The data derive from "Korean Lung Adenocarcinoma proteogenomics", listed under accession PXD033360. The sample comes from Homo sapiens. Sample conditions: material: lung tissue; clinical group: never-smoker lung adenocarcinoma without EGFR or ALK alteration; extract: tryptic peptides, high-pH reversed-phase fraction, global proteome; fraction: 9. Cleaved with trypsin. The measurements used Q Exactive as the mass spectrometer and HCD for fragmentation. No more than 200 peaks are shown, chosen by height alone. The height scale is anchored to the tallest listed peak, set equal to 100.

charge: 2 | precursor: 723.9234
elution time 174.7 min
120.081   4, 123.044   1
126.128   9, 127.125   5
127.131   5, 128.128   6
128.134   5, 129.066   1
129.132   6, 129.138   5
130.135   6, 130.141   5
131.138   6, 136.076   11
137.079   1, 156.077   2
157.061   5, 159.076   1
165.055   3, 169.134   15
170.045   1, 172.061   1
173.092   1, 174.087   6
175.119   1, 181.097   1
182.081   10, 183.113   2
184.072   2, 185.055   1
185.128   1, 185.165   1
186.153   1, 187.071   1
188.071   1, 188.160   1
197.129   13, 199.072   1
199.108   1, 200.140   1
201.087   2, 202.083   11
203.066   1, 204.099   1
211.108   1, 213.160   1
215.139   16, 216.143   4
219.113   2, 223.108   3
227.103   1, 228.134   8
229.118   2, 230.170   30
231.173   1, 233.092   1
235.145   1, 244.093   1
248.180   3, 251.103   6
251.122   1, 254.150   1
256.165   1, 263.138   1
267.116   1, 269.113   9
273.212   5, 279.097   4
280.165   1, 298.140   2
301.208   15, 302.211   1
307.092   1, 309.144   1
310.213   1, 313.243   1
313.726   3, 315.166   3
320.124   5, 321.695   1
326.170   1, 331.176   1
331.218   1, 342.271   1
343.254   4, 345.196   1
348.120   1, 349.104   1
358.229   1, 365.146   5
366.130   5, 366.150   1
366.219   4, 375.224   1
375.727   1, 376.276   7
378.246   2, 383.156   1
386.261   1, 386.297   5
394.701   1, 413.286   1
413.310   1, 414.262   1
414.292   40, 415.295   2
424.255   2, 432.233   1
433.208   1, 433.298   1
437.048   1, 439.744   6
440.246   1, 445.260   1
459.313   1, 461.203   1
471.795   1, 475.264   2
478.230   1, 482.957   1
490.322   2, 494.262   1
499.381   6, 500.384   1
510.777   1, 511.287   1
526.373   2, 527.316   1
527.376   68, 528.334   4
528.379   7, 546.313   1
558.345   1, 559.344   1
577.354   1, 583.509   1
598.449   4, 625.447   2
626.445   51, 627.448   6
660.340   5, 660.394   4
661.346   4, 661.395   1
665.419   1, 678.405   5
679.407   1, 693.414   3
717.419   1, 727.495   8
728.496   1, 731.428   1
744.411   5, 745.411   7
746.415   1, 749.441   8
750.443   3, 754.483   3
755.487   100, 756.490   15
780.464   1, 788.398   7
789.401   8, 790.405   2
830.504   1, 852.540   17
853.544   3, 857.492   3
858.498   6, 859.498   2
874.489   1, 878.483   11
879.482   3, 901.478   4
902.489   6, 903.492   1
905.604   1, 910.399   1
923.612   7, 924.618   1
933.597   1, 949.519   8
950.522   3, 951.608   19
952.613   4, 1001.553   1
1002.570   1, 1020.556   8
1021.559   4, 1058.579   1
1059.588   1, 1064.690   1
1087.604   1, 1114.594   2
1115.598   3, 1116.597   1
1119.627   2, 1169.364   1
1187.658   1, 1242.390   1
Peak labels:
| m/z | ion |
|---|---|
| 182.08 | y1 |
| 269.11 | y2 |
| 383.16 | y3 |
| 301.21 | b1 |
| 414.29 | b2 |
| 527.38 | b3 |
| 626.45 | b4 |
| 755.49 | b5 |
| 852.54 | b6 |
| 951.61 | b7 |
| 1064.69 | b8 |
| 251.10 | y2-H2O |
| 365.15 | y3-H2O |
| 366.13 | y3-NH3 |
| 478.23 | y4-H2O |
| 933.60 | b7-H2O |
| 273.21 | a1 |
| 386.30 | a2 |
| 499.38 | a3 |
| 598.45 | a4 |
| 727.50 | a5 |
| 923.61 | a7 |
| 169.13 | internal-PV-CO |
| 174.09 | internal-NS-CO |
| 184.07 | internal-NS-H2O |
| 185.17 | internal-LV-CO |
| 197.13 | internal-PV |
| 199.11 | internal-EP-CO |
| 200.14 | internal-IN-CO |
| 202.08 | internal-NS |
| 211.11 | internal-VE-H2O |
| 213.16 | internal-LV |
| 227.10 | internal-EP |
| 228.13 | internal-IN |
| 229.12 | internal-VE |
| 310.21 | internal-PVI |
| 315.17 | internal-INS |
| 326.17 | internal-VEP |
| 424.26 | internal-PVIN |
| 511.29 | internal-PVINS |
| 136.08 | Imm-Y |
| 230.17 | whole tag |
| 126.13 | tag reporter |
| 127.13 | tag reporter |
| 127.13 | tag reporter |
| 128.13 | tag reporter |
| 128.13 | tag reporter |
| 129.13 | tag reporter |
| 129.14 | tag reporter |
| 130.14 | tag reporter |
| 130.14 | tag reporter |
| 131.14 | tag reporter |
| 137.08 | Imm-Y 13C |
| 231.17 | whole tag 13C |
| 302.21 | b1 13C |
| 366.15 | y3-H2O 13C |
| 415.30 | b2 13C |
| 500.38 | a3 13C |
| 528.38 | b3 13C |
| 627.45 | b4 13C |
| 728.50 | a5 13C |
| 756.49 | b5 13C |
| 853.54 | b6 13C |
| 924.62 | a7 13C |
| 952.61 | b7 13C |
Sequence: [+229.1629]-ALLVEPVINSY - almost certain
Modified residues: a TMT 6/10/11-plex tag on the N-terminus; Formula: C65[13C]4H112N13[15N]O19; Calculated mass: 1445.8333 Da; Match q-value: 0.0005; Species: Homo sapiens